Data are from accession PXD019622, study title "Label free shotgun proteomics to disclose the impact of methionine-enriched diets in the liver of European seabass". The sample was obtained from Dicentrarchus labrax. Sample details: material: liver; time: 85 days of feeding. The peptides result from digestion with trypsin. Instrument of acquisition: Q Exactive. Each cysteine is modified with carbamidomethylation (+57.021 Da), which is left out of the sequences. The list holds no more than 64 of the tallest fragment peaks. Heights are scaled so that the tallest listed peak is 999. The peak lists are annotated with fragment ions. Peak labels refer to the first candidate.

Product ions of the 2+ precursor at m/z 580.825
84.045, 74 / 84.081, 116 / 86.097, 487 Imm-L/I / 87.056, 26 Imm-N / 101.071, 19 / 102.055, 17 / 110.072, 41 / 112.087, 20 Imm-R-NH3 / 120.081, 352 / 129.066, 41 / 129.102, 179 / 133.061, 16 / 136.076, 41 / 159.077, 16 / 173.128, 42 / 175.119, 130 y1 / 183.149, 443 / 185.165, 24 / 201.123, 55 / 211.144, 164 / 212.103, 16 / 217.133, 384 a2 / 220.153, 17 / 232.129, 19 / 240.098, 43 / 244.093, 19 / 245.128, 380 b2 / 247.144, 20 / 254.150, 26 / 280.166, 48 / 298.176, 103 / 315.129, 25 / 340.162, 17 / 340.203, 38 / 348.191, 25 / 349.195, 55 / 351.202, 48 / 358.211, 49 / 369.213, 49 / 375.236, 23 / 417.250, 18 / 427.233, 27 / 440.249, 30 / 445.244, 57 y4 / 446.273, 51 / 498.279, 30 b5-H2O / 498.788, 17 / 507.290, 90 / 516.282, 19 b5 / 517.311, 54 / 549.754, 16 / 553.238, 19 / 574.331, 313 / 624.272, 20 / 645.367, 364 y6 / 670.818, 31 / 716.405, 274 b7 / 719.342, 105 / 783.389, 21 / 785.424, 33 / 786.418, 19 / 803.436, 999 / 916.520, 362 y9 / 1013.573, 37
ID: MLSALLSGVNR
Confidence: possible, 55%
Also possible: none found